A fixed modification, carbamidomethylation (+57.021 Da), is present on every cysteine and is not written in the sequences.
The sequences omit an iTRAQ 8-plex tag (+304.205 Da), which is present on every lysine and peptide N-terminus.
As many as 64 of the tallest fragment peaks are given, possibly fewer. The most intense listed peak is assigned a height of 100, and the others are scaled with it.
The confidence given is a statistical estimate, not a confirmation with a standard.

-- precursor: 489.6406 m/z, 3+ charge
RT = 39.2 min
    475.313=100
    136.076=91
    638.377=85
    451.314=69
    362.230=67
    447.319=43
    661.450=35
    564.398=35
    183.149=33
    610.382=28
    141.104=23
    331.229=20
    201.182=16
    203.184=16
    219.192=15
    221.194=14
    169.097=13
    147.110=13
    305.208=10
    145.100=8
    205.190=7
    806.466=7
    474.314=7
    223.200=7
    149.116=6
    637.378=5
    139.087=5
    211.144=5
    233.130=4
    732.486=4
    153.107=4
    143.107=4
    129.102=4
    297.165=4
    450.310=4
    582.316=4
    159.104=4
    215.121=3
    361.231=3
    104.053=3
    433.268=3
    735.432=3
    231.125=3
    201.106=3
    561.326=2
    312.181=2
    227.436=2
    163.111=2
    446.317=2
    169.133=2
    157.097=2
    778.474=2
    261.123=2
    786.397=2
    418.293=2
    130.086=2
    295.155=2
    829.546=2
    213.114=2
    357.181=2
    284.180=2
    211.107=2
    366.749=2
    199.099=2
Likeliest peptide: GLYPAPLK (firm)
Molecular formula: C56[13C]14H115N15[15N]2O16 | Calculated monoisotopic mass: 1465.9118 Da | Precursor mass error: -8.1 ppm | Bonds covered: 7 of 7 | Measured neutral mass: 1465.900 Da
What each peak is:
475.313  b(2)
136.076  immonium Y
638.377  b(3)
451.314  y(1)
362.230  b(1)
447.319  a(2)
661.450  y(3)
564.398  y(2)
183.149  internal PL-CO
610.382  a(3)
331.229  y(3)++
169.097  internal PA
305.208  cleaved tag
806.466  b(5)
211.144  internal PL
732.486  y(4)
735.432  b(4)
778.474  a(5)
261.123  internal YP
829.546  y(5)
366.749  y(4)++

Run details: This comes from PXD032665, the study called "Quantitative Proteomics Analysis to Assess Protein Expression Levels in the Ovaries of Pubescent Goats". Sample source (organism): Capra hircus. enzyme=trypsin. For these measurements the instrument was Q Exactive HF.